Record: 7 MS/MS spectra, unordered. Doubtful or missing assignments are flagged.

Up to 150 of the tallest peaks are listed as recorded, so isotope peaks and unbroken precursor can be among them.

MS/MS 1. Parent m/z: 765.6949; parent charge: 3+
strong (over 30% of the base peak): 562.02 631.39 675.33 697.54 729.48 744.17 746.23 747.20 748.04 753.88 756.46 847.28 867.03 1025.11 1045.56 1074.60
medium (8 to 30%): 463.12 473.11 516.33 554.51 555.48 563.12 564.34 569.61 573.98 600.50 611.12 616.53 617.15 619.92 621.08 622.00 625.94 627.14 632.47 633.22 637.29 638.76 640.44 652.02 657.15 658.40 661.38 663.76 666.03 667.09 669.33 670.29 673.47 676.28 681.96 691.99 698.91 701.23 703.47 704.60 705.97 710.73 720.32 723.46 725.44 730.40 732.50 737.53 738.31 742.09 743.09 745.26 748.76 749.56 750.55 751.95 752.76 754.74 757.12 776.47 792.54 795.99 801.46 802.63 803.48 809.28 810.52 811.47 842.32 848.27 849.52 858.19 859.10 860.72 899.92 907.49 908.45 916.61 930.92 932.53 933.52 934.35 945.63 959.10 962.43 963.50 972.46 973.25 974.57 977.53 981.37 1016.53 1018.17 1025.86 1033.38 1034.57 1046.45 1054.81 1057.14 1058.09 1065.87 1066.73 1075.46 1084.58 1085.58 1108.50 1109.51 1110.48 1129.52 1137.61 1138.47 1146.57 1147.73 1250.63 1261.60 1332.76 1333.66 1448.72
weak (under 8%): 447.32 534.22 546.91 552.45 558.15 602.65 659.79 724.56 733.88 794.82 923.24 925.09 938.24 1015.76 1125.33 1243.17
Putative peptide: DAFEVIQELTDADSEDGNVVK via the M+1 peak [almost certain, 99%]
Elemental formula: C97H152N24O40; Matched intensity: 32%; From protein: Lipoxygenase (KP509_04G085300, A0A8T2V210); Position in protein: 429-449
What each peak is: {"516.33": "y5", "631.39": "y6", "847.28": "y8", "962.43": "y9", "1033.38": "y10", "681.96": "y13 2+", "746.23": "y14 2+", "810.52": "y15 2+", "867.03": "y16 2+", "916.61": "y17 2+", "1054.81": "y19 2+", "463.12": "b4", "562.02": "b5", "675.33": "b6", "932.53": "b8", "1045.56": "b9", "1146.57": "b10", "573.98": "b10 2+", "1261.60": "b11", "1332.76": "b12", "1025.11": "b19 2+", "1074.60": "b20 2+", "534.22": "a5", "563.12": "b5 13C", "632.47": "y6 13C", "676.28": "b6 13C", "848.27": "y8 13C", "933.52": "b8 13C", "1046.45": "b9 13C", "1147.73": "b10 13C", "1333.66": "b12 13C"}

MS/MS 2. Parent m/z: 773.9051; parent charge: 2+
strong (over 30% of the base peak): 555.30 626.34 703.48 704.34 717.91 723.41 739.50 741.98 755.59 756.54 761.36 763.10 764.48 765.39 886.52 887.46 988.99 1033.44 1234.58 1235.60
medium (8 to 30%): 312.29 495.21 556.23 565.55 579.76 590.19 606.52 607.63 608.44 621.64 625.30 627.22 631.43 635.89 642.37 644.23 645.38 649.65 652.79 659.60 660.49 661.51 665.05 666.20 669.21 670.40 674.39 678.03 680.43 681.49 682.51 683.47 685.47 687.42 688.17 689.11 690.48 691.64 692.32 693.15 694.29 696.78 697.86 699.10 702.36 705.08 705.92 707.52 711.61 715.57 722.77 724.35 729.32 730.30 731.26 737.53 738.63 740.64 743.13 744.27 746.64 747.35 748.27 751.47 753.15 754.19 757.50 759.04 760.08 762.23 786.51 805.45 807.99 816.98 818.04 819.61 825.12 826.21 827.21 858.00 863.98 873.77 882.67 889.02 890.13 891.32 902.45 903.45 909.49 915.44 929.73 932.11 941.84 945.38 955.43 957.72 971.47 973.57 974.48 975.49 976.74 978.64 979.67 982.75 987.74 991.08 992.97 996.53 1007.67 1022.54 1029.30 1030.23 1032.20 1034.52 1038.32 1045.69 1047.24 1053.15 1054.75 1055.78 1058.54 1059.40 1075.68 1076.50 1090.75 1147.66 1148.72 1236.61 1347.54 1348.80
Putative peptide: TPISNFFLAGSYTK via the M+1 peak [almost certain, 99%]
Elemental formula: C73H108N16O21; Matched intensity: 20%; From protein: Zeta-carotene desaturase (KP509_37G066700, A0A8T2Q9I9); Position in protein: 538-551
What each peak is: {"555.30": "y5", "626.34": "y6", "739.50": "y7", "886.52": "y8", "1033.44": "y9", "1147.66": "y10", "1234.58": "y11", "312.29": "b3", "642.37": "b6-H2O", "902.45": "b8-H2O", "903.45": "b8-NH3", "973.57": "b9-H2O", "764.48": "p-H2O 2+", "556.23": "y5 13C", "627.22": "y6 13C", "1034.52": "y9 13C", "1235.60": "y11 13C"}

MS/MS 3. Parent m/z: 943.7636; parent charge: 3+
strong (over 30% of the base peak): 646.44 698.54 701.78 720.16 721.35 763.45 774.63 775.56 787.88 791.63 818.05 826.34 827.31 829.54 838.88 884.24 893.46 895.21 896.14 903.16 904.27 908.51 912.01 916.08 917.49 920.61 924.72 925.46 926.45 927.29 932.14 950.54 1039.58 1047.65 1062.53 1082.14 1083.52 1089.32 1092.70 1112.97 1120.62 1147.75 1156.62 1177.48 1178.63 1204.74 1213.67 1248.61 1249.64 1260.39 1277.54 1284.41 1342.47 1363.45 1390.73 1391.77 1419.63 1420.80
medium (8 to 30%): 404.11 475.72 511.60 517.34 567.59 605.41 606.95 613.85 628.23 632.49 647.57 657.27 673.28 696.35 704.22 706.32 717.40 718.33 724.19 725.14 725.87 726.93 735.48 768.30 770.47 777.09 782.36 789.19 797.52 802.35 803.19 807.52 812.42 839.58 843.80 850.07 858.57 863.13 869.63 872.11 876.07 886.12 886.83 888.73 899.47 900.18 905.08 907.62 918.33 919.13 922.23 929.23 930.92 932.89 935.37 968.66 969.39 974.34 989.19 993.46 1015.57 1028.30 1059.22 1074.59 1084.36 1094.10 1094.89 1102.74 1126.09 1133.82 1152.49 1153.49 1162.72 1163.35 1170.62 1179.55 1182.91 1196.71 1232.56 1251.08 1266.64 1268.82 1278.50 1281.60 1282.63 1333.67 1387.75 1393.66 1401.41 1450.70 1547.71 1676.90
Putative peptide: QTEHEETLALEQGNADDTEAELQEK via the M+1 peak [almost certain, 99%]
Elemental formula: C115H182N32O51; Matched intensity: 24%; From protein: Uncharacterized protein (KP509_34G055000, A0A8T2QK62); Position in protein: 4046-4070
What each peak is: {"404.11": "y3", "517.34": "y4", "646.44": "y5", "717.40": "y6", "1062.53": "y9", "1177.48": "y10", "1248.61": "y11", "1419.63": "y13", "1547.71": "y14", "774.63": "y14 2+", "1676.90": "y15", "838.88": "y15 2+", "930.92": "y17 2+", "1102.74": "y20 2+", "968.66": "b8", "1039.58": "b9", "1152.49": "b10", "1281.60": "b11", "826.34": "b15 2+", "884.24": "b16 2+", "1156.62": "b21 2+", "1277.54": "b23 2+", "647.57": "y5 13C", "1153.49": "b10 13C", "1178.63": "y10 13C", "1249.64": "y11 13C", "1282.63": "b11 13C", "1420.80": "y13 13C"}

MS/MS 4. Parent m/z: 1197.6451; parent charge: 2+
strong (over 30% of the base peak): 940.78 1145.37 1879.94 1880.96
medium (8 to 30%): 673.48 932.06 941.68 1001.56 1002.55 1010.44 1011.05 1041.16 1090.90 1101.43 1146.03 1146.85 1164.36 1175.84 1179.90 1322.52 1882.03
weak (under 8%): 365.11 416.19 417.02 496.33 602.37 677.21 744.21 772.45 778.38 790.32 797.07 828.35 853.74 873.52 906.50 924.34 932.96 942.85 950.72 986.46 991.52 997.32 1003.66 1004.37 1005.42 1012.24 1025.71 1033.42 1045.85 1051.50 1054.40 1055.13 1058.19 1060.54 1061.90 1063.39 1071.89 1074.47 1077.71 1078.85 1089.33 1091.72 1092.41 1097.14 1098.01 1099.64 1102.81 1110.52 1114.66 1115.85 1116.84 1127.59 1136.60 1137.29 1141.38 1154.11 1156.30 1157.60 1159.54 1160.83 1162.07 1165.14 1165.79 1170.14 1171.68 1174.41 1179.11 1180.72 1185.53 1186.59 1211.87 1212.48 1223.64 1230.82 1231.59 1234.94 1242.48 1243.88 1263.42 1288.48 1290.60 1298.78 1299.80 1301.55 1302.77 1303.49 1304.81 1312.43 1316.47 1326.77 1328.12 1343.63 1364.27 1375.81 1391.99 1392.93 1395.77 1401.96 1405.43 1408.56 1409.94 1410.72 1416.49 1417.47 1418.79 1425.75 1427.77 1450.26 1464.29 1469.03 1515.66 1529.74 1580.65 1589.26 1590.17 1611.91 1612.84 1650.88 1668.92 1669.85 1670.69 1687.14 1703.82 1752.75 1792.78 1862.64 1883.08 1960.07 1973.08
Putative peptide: TVISIPNGPSELAIQEAAWGLAR via the M+1 peak [more likely than not, 70%]; alternatively TVISIPN[Deamidated]GPSELAIQEAAWGLAR [less likely, 25%]
What each peak is, assuming the first: {"416.19": "y4", "602.37": "y5", "673.48": "y6", "873.52": "y8", "1001.56": "y9", "1114.66": "y10", "1298.78": "y12", "1427.77": "y13", "1611.91": "y15", "1668.92": "y16", "1879.94": "y18", "940.78": "y18 2+", "1650.88": "y16-H2O", "496.33": "b5-H2O", "1375.81": "b14-NH3", "1703.82": "b17-NH3", "1960.07": "b19-H2O", "1002.55": "y9 13C", "1115.85": "y10 13C", "1612.84": "y15 13C", "1880.96": "y18 13C"}

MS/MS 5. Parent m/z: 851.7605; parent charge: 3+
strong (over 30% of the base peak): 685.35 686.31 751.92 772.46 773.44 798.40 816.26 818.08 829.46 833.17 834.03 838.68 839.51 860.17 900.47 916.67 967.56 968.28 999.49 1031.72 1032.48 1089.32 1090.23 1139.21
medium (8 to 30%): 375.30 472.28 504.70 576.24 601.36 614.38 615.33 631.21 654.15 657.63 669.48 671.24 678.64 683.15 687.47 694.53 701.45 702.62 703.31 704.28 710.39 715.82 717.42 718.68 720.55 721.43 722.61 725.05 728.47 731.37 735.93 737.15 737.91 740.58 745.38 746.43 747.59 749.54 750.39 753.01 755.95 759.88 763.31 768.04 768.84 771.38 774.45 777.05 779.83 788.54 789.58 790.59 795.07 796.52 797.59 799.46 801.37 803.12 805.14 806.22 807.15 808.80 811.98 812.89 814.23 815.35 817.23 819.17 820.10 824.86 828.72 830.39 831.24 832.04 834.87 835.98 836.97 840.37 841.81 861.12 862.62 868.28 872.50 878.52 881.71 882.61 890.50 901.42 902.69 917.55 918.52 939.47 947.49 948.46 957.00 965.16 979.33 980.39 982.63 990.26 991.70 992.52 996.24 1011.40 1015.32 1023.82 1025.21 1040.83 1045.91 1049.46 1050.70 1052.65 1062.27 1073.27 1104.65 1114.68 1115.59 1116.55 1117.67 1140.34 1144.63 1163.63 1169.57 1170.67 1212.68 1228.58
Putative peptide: QFVDETIPWAHLDVAGPVWNEK via the M+2 peak [almost certain, 98%]
Elemental formula: C119H171N29O34; Matched intensity: 18%; From protein: Cytosol aminopeptidase domain-containing protein (KP509_25G052500, A0A8T2RS95); Position in protein: 479-500
What each peak is: {"576.24": "y4", "772.46": "y6", "829.46": "y7", "900.47": "y8", "999.49": "y9", "1114.68": "y10", "614.38": "y11 2+", "683.15": "y12 2+", "860.17": "y15 2+", "916.67": "y16 2+", "1031.72": "y18 2+", "1089.32": "y19 2+", "375.30": "b3", "777.05": "b13 2+", "890.50": "b16 2+", "830.39": "y7 13C", "901.42": "y8 13C"}

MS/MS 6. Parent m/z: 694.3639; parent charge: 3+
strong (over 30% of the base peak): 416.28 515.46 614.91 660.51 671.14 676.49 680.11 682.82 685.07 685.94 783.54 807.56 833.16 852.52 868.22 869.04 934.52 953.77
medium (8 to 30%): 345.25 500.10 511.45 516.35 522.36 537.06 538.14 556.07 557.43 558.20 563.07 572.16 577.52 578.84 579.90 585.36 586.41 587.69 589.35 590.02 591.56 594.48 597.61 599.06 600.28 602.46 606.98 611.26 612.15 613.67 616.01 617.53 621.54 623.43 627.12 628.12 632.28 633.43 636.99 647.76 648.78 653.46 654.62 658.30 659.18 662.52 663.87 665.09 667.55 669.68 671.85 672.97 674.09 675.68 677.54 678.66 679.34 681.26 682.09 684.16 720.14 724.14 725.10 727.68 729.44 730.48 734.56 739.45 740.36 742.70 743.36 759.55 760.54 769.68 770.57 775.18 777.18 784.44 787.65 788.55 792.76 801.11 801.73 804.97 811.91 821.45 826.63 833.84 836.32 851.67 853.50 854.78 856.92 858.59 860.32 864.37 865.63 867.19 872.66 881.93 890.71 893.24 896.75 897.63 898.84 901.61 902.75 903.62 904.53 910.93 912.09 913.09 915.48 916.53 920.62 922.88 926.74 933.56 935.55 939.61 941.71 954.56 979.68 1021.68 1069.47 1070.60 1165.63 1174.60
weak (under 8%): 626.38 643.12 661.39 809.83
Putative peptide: LYGEYLINAQGEDVVAGIR via the M+1 peak [almost certain, 99%]
Elemental formula: C93H146N24O30; Matched intensity: 28%; From protein: Pyruvate, phosphate dikinase (KP509_21G000900, A0A8T2S8S2); Position in protein: 352-370
What each peak is: {"345.25": "y3", "416.28": "y4", "515.46": "y5", "729.44": "y7", "858.59": "y8", "915.48": "y9", "522.36": "y10 2+", "614.91": "y12 2+", "671.14": "y13 2+", "809.83": "y15 2+", "626.38": "b5", "739.45": "b6", "852.52": "b7", "1165.63": "b10", "676.49": "b12 2+", "783.54": "b14 2+", "833.16": "b15 2+", "868.22": "b16 2+", "953.77": "b18 2+", "516.35": "y5 13C", "740.36": "b6 13C", "853.50": "b7 13C", "916.53": "y9 13C"}

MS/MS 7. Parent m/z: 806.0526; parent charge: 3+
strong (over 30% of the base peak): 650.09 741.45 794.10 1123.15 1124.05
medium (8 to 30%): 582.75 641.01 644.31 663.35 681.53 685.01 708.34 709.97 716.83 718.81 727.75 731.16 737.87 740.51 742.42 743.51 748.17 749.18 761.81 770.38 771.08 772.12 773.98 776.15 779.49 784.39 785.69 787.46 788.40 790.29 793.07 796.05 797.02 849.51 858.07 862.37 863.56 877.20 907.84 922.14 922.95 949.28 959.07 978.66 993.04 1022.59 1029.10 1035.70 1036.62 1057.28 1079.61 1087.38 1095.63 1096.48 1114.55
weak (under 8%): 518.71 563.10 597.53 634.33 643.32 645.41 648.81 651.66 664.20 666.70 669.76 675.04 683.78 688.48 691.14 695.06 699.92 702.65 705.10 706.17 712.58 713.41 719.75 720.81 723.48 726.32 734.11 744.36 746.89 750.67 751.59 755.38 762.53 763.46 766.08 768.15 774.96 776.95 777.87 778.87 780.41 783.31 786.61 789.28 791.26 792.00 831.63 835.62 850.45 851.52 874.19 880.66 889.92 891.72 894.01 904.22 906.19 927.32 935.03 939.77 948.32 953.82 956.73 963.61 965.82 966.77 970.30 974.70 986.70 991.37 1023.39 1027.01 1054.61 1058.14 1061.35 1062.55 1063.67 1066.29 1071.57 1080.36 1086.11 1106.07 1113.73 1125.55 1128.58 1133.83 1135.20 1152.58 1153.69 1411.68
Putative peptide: AVSSDLQNWEHIDAGETVQSTK via the M+1 peak [almost certain, 98%]
Elemental formula: C102H159N29O39; Matched intensity: 15%; From protein: DEP domain-containing protein (KP509_23G010000, A0A8T2RXD3); Position in protein: 168-189
What each peak is: {"663.35": "y6", "849.51": "y8", "708.34": "y13 2+", "858.07": "y15 2+", "922.14": "y16 2+", "978.66": "y17 2+", "1079.61": "y19 2+", "1123.15": "y20 2+", "877.20": "b16 2+", "664.20": "y6 13C", "850.45": "y8 13C"}

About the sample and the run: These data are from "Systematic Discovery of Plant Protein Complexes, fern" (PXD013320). The sample originates from Ceratopteris richardii. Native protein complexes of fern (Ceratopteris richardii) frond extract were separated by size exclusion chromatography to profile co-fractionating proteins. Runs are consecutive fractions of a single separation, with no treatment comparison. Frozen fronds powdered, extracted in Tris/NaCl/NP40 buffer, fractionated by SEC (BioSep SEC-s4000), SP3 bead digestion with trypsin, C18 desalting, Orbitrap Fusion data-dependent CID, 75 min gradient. Digest: trypsin. Tandem mass spectra were obtained on Orbitrap Fusion. MS2 resolution: low (0.5 m/z tolerance).